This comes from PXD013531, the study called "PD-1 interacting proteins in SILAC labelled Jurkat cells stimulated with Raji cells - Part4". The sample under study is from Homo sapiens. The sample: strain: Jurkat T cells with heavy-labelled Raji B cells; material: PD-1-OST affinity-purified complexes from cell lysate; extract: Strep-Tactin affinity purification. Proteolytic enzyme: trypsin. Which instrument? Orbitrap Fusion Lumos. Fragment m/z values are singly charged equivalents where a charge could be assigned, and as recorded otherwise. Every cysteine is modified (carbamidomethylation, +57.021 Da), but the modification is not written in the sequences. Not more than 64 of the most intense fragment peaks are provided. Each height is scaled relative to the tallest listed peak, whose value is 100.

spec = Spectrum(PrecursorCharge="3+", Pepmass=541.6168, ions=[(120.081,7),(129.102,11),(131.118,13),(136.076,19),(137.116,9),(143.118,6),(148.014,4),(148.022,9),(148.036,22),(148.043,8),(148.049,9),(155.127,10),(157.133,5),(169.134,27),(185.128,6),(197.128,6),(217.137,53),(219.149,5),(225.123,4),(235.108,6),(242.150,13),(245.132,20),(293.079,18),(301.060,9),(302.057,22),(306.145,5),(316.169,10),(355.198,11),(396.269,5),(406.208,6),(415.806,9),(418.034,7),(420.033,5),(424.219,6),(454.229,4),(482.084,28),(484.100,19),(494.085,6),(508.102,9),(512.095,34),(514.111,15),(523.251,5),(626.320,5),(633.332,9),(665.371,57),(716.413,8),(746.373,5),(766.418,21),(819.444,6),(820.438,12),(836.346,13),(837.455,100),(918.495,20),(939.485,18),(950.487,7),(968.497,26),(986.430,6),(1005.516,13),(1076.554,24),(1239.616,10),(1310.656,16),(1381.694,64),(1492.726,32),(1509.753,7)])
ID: LQAAYAGDK(+8)ADDIQK(+8) (confidence 0.99)
Modifications: a heavy SILAC label on K9 and a heavy SILAC label on K15
Elemental formula: C57[13C]12H111N15[15N]4O25
Matched intensity: 24%
Backbone bonds with an ion: 9 of 14
Protein: Spectrin beta chain, non-erythrocytic 1 (SPTBN1, Q01082)
Residues: 1870-1884
Organism: Homo sapiens
Measured neutral mass: 1621.829 Da
Peak identities: 136.076 immonium Y, 137.116 y1-H2O, 155.127 y1, 225.123 b2-NH3, 242.150 b2, 306.145 AAY internal, 396.269 y3, 626.320 y5, 746.373 y14-H2O(2+), 1005.516 y9, 1076.554 y10, 1239.616 y11, 1310.656 y12, 1381.694 y13, 1492.726 y14-NH3, 1509.753 y14